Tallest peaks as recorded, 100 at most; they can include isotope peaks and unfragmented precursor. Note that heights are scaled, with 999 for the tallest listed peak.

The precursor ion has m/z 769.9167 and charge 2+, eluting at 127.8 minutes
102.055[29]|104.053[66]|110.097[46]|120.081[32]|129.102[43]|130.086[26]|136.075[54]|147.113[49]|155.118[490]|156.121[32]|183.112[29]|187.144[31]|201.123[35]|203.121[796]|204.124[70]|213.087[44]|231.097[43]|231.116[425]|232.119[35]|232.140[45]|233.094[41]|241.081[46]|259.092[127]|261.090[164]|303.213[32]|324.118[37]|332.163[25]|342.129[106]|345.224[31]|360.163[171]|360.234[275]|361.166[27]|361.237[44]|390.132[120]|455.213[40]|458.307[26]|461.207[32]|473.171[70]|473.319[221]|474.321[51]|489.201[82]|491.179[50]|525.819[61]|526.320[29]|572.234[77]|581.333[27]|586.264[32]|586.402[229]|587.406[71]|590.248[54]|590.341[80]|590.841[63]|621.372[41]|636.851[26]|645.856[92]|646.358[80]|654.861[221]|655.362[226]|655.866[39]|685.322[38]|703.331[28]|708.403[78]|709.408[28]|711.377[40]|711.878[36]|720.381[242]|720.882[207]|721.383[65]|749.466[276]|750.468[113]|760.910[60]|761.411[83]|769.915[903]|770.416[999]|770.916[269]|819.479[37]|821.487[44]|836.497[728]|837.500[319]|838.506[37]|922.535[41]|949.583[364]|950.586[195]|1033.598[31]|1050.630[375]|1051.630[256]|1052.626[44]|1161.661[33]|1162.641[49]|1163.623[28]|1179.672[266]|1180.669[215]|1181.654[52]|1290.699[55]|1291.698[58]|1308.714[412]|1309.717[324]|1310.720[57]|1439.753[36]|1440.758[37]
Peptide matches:
#1 VMEETLSYLLGRK [99%]
Elemental formula: C68H115N17O21S; Explained intensity: 88%; Protein match: Arginase-1 (ARG1, P05089); Position in protein: 211-223; Order taken from the database: none
Fragment matches: 102.055 = immonium E | 104.053 = immonium M | 129.102 = y1-H2O | 130.086 = y1-NH3 | 136.075 = immonium Y | 147.113 = y1 | 183.112 = internal LS-H2O | 201.123 = internal LS | 203.121 = a2 | 204.124 = a2 13C | 213.087 = internal ET-H2O | 231.097 = internal ET | 231.116 = b2 | 232.119 = b2 13C | 233.094 = internal ME-CO | 241.081 = internal EE-H2O | 259.092 = internal EE | 261.090 = internal ME | 303.213 = y2 | 332.163 = a3 | 360.234 = y3 | 361.237 = y3 13C | 390.132 = internal MEE | 461.207 = a4 | 473.319 = y4 | 474.321 = y4 13C | 489.201 = b4 | 491.179 = internal MEET | 525.819 = y9²⁺ | 526.320 = y9²⁺ 13C | 572.234 = b5-H2O | 581.333 = y10-H2O²⁺ | 586.402 = y5 | 587.406 = y5 13C | 590.248 = b5 | 590.341 = y10²⁺ | 590.841 = y10²⁺ 13C | 645.856 = y11-H2O²⁺ | 646.358 = y11-H2O²⁺ 13C | 654.861 = y11²⁺ | 655.362 = y11²⁺ 13C | 655.866 = y11²⁺ 13C2 | 685.322 = b6-H2O | 703.331 = b6 | 711.377 = y12-H2O²⁺ | 711.878 = y12-H2O²⁺ 13C | 720.381 = y12²⁺ | 720.882 = y12²⁺ 13C | 721.383 = y12²⁺ 13C2 | 749.466 = y6 | 750.468 = y6 13C | 760.910 = p-H2O²⁺ | 761.411 = p-H2O²⁺ 13C | 769.915 = p²⁺ | 770.416 = p²⁺ 13C | 770.916 = p²⁺ 13C2 | 836.497 = y7 | 837.500 = y7 13C | 838.506 = y7 13C2 | 949.583 = y8 | 950.586 = y8 13C | 1033.598 = y9-NH3 | 1050.630 = y9 | 1051.630 = y9 13C | 1052.626 = y9 13C2 | 1161.661 = y10-H2O | 1162.641 = y10-NH3 | 1179.672 = y10 | 1180.669 = y10 13C | 1290.699 = y11-H2O | 1291.698 = y11-NH3 | 1308.714 = y11 | 1309.717 = y11 13C | 1310.720 = y11 13C2 | 1439.753 = y12 | 1440.758 = y12 13C

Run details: The biological source of the sample is Homo sapiens. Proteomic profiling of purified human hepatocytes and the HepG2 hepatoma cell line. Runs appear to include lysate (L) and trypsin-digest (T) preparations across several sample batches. Recorded for this sample: method: Q Exactive, LC-MS/MS. The digest was prepared with trypsin. Fragmentation was done with HCD.